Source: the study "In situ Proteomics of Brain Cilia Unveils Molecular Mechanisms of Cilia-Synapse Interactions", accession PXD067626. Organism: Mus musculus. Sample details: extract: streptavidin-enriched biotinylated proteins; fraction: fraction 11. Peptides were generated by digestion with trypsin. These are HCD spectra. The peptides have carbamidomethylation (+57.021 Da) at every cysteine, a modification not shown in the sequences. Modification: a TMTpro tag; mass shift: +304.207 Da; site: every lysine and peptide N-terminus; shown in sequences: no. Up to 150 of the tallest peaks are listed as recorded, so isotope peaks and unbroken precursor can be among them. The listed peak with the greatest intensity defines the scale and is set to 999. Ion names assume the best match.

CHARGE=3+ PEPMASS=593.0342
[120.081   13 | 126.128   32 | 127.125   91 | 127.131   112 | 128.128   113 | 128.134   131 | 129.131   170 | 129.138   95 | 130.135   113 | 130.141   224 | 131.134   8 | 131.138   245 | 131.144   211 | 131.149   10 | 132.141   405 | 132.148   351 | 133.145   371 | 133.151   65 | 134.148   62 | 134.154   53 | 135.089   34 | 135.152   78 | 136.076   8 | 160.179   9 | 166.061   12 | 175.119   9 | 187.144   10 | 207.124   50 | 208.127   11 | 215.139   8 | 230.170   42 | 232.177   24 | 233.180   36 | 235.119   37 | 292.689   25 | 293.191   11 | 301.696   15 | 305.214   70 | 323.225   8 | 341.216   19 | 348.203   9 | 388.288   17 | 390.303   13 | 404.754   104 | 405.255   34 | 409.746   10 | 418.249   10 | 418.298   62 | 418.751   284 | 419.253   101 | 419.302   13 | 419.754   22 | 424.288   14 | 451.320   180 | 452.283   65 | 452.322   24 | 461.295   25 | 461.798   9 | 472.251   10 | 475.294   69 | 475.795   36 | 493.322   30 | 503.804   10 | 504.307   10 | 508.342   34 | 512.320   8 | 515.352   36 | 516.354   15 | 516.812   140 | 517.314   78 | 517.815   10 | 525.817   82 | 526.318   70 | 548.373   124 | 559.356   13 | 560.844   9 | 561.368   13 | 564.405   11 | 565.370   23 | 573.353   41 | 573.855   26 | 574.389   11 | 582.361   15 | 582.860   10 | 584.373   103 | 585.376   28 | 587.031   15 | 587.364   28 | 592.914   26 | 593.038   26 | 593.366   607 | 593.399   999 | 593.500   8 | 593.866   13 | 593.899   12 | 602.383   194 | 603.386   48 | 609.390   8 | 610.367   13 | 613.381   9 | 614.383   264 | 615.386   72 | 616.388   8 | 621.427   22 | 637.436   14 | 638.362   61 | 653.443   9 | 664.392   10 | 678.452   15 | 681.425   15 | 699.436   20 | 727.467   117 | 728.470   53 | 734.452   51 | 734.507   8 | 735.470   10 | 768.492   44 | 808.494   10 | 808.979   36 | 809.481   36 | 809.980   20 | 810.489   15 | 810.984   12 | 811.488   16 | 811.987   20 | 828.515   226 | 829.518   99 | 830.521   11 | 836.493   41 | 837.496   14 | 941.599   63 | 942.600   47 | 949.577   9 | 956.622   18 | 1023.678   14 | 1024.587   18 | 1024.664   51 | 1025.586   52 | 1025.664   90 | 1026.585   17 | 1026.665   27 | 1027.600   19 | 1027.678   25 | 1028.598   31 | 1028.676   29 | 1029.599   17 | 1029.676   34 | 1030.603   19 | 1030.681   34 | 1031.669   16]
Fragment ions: 126.128 [reporter]; 127.125 [reporter]; 127.131 [reporter]; 128.128 [reporter]; 128.134 [reporter]; 129.131 [reporter]; 129.138 [reporter]; 130.135 [reporter]; 130.141 [reporter]; 131.134 [reporter]; 131.138 [reporter]; 131.144 [reporter]; 131.149 [reporter]; 132.141 [reporter]; 132.148 [reporter]; 133.145 [reporter]; 133.151 [reporter]; 134.148 [reporter]; 134.154 [reporter]; 135.152 [reporter]; 136.076 [immonium Y]; 187.144 [int(LT-CO)]; 207.124 [int(PH-CO)]; 208.127 [int(PH-CO)+i]; 215.139 [int(LT)]; 235.119 [int(PH)]; 305.214 [intact tag]; 348.203 [int(PHL)]; 409.746 [b5-H2O^2]; 418.751 [b5^2]; 419.253 [b5^2+i]; 419.754 [b5^2+2i]; 451.320 [y1]; 452.322 [y1+i]; 475.294 [b6^2]; 475.795 [b6^2+i]; 515.352 [b2]; 516.354 [b2+i]; 516.812 [b7-H2O^2]; 517.314 [b7-H2O^2+i]; 517.815 [b7-H2O^2+2i]; 525.817 [b7^2]; 526.318 [b7^2+i]; 573.353 [b8-H2O^2]; 573.855 [b8-H2O^2+i]; 574.389 [a3]; 582.361 [b8^2]; 582.860 [b8^2+i]; 584.373 [b3-H2O]; 585.376 [b3-H2O+i]; 587.031 [prec-H2O^3]; 587.364 [prec-H2O^3+i]; 593.038 [prec^3]; 602.383 [b3]; 603.386 [b3+i]; 614.383 [y2]; 615.386 [y2+i]; 616.388 [y2+2i]; 681.425 [b4-H2O]; 699.436 [b4]; 727.467 [y3]; 728.470 [y3+i]; 808.494 [a5]; 811.488 [y4-NH3]; 828.515 [y4]; 829.518 [y4+i]; 830.521 [y4+2i]; 836.493 [b5]; 837.496 [b5+i]; 941.599 [y5]; 942.600 [y5+i]; 949.577 [b6]
Putative peptide: PLSPHLTIYK (confidence 0.99)
Modified residues: only the fixed ones | Formula: C72[13C]14H139N15[15N]4O20 | Precursor mass error: +0.7 ppm | Cleavages seen: 8 of 9 | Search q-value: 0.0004 | Species: Mus musculus | Stretches of unproven order: P1-L2